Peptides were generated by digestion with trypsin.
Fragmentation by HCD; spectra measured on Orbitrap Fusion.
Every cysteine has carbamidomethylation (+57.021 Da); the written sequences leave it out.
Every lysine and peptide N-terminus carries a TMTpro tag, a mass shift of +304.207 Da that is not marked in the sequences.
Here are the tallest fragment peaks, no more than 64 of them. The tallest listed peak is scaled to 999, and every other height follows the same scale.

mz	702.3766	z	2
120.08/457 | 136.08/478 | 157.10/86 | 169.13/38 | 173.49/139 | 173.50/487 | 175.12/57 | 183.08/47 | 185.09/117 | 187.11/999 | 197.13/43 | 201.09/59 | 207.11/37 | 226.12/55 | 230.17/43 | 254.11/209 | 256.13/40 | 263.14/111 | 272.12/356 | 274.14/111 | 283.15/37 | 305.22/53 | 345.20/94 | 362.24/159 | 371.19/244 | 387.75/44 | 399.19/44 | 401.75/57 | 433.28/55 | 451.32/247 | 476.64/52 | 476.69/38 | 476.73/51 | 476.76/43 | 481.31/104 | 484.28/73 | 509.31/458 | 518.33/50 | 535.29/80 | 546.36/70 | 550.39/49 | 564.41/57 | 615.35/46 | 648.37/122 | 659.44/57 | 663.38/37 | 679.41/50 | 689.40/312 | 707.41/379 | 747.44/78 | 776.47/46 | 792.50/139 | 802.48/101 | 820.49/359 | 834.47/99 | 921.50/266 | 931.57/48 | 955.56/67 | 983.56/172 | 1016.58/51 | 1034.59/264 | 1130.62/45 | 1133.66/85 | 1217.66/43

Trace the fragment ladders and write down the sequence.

The precursor's neutral mass is 1402.739 Da, given m/z 702.3766 and charge 2+.

b ladder, starting at 1.007 for a proton, read from the N-terminus:
b1 362.24: +361.23 = G with the terminal +304.21
b2 509.31: +147.07 = F
b4 707.41: +198.10 = possibly P + T (order not shown)
b5 820.49: +113.08 = L/I
b6 983.56: +163.07 = Y
b7 1130.62: +147.06 = F
b8 1217.66: +87.04 = S
Mass difference, last b ion to MH+ minus H2O: 168.08 = possibly A + P (order not shown)

Sequence with mass gaps: GF[gap 198.10]LYFS[gap 168.08]. Any L could be I.

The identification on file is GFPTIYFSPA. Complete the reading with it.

198.10 = PT (calculated 198.100)
168.08 = PA (calculated 168.090)
The whole peptide comes to 1402.746 Da, against 1402.739 measured.

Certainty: secure
Annotated peaks:
187.11,y2
136.08,imm Y
509.31,b2
120.08,imm F
707.41,b4
820.49,b5
689.40,b4-H2O
983.56,b6
362.24,b1
792.50,a5
185.09,int. SP
274.14,y3
481.31,a2
802.48,b5-H2O
157.10,int. SP-CO
955.56,a6
305.22,intact tag
679.41,a4
1130.62,b7
1217.66,b8
256.13,y3-H2O